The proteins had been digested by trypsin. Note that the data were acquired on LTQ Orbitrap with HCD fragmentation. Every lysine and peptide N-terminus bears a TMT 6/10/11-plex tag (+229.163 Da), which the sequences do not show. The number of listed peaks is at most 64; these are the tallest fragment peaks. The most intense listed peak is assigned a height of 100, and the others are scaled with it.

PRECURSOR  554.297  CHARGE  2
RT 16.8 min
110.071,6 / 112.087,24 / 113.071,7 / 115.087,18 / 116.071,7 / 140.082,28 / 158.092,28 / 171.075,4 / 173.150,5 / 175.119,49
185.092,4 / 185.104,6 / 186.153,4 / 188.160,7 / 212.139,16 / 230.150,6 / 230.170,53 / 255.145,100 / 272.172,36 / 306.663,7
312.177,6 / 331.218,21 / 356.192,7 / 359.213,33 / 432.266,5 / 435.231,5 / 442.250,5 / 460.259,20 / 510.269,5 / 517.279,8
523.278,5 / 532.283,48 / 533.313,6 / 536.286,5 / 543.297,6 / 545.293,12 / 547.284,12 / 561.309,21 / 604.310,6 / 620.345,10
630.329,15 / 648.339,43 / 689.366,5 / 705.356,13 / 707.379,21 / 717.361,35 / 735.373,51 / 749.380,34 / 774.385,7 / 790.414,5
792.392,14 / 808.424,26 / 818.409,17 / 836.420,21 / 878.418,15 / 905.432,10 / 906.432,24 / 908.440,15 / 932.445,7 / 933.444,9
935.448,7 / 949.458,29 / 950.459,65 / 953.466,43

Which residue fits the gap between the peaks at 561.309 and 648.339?
Taking the difference yields 87.030, in agreement with serine (S), residue mass 87.032.

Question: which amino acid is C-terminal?
It is arginine (R).

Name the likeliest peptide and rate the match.
ETTSSTPR, 99%

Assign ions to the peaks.
y_2-NH3 at 255.145, whole tag at 230.170, b_5 at 735.373, y_1 at 175.119, b_4 at 648.339, y_2 at 272.172, b_5-H2O at 717.361, y_7 at 749.380, b_1 at 359.213, y_1-NH3 at 158.092, a_6 at 808.424, imm. R-NH3 at 112.087, b_6 at 836.420, b_3 at 561.309, a_5 at 707.379, a_1 at 331.218, b_2 at 460.259, b_6-H2O at 818.409, b_4-H2O at 630.329, y_5 at 547.284, p-H2O++ at 545.293, a_4 at 620.345, y_3-NH3 at 356.192, b_3-H2O at 543.297, a_3 at 533.313, a_2 at 432.266, b_2-H2O at 442.250